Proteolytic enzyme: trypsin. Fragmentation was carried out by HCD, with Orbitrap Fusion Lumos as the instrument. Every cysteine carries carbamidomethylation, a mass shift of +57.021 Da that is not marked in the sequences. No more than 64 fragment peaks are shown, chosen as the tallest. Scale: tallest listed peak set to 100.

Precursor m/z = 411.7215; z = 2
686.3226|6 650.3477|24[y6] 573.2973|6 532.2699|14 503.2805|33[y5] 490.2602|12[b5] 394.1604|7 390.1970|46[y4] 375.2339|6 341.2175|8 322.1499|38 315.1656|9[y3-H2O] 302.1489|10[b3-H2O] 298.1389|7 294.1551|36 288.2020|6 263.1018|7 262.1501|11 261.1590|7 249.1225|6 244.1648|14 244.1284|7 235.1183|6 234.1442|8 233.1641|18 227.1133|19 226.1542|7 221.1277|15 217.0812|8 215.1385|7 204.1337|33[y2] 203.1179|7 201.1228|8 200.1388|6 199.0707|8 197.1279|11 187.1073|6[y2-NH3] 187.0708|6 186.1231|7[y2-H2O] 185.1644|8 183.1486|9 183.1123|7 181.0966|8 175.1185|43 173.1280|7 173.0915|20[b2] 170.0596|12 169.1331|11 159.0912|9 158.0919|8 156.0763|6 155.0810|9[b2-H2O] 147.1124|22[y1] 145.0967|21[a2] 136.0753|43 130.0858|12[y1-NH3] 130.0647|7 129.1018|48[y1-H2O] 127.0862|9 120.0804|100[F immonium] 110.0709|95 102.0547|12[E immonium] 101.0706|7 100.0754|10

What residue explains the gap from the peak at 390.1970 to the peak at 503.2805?
Gap: 113.0835 | Match: leucine or isoleucine (L/I) | Residue mass: 113.0841

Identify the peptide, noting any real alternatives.
1. ATFLGEGK - firm, 99%

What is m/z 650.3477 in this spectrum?
That's y6 at m/z 650.3477, in other words the last 6 residues (FLGEGK), charge 1+.

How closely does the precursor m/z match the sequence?
We calculate m/z 411.7214, so the error is +0.2 ppm.